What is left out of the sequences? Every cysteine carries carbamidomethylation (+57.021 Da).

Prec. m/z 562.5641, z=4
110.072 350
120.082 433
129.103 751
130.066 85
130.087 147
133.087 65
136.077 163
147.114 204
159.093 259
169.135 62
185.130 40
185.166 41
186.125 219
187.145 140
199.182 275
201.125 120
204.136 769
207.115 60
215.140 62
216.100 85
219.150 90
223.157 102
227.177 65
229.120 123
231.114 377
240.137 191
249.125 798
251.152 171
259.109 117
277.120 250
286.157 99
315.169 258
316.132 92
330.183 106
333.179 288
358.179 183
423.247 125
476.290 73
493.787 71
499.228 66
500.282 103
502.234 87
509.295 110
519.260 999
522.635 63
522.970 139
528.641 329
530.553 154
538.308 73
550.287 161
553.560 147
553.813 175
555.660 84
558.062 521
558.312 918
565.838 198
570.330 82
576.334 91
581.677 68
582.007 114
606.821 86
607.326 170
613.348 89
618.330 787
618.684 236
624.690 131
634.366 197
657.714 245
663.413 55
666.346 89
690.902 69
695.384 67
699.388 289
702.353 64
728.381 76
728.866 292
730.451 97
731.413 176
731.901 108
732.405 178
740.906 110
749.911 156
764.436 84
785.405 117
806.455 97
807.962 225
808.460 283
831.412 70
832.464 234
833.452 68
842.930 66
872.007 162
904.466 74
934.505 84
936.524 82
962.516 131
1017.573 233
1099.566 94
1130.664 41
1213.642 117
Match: EFVEKSFLHIGKTIVWEGK (99%)
Modifications: none; Molecular formula: C107H163N25O28; Calculated mass: 2246.2099 Da; Precursor mass error: +7.7 ppm; Intensity explained: 72%; Protein match: GDP-mannose 4,6 dehydratase (GMDS, O60547); Precursor neutral mass: 2246.227 Da
Peak assignments:
110.072	imm(H)
120.082	imm(F)
129.103	y1-H2O+
130.087	y1-NH3+
147.114	y1+
159.093	imm(W)
186.125	y2-H2O+
187.145	int(TI-CO)
201.125	int(VE-CO)
204.136	y2+
215.140	int(TI)
223.157	int(LH-CO)
229.120	int(VE)
249.125	a2+
251.152	int(LH)
259.109	b2-H2O+
277.120	b2+
286.157	int(VW)
315.169	y3-H2O+
316.132	int(WE)
333.179	y3+
358.179	b3-H2O+
423.247	y11+++
476.290	int(KSFL)
500.282	y9-H2O++
502.234	y4-NH3+
509.295	y9++
519.260	y4+
550.287	b9-H2O++
558.062	prec-H2O++++
558.312	prec-NH3++++
565.838	y10++
581.677	y15+++
582.007	y15+++ isotope
607.326	b10-NH3++
618.330	y5+
624.690	y16+++
634.366	y11++
657.714	y17+++
690.902	y12++
699.388	b12-H2O++
702.353	b6-H2O+
731.413	y6+
749.911	b13-H2O++
764.436	y13++
806.455	b14-H2O++
807.962	y14++
808.460	y14++ isotope
832.464	y7+
872.007	y15++
936.524	y16++
962.516	b8-H2O+
1017.573	y9+
1099.566	b9-H2O+
1130.664	y10+
1213.642	b10-NH3+

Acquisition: In terms of species, the sample is from Homo sapiens. Protease for the digest: trypsin. These are HCD spectra.